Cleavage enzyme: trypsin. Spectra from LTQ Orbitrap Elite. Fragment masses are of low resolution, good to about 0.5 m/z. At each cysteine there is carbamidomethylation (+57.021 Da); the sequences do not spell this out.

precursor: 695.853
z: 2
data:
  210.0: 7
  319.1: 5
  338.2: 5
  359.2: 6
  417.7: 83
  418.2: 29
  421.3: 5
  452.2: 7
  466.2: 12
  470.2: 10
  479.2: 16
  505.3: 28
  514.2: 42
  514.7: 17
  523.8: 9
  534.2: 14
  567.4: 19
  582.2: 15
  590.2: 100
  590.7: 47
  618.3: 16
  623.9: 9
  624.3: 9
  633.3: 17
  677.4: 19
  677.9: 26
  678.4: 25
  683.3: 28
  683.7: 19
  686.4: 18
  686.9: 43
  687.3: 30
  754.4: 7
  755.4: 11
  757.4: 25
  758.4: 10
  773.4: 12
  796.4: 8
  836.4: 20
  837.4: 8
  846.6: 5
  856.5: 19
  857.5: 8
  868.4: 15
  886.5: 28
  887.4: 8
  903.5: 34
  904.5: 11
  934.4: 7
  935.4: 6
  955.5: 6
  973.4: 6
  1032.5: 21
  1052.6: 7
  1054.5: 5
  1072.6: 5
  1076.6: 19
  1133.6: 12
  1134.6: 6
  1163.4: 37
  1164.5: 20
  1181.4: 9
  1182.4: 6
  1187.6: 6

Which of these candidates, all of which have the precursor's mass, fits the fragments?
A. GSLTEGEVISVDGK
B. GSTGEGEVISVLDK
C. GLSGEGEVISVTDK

Option A, GSLTEGEVISVDGK. The b and y ions that match come to 17 for A, 4 for B and 3 for C.

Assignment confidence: fairly high
Ions assigned:
319.1,y3
418.2,y4
505.3,y5
618.3,y6
846.6,y8
903.5,y9
452.2,y9 2+
1032.5,y10
1133.6,y11
567.4,y11 2+
623.9,y12 2+
359.2,b4
773.4,b8
886.5,b9
973.4,b10
1072.6,b11
1187.6,b12
470.2,b5-H2O
755.4,b8-H2O
868.4,b9-H2O
955.5,b10-H2O
1054.5,b11-H2O
686.9,precursor-H2O 2+
887.4,b9 13C
904.5,y9 13C
1134.6,y11 13C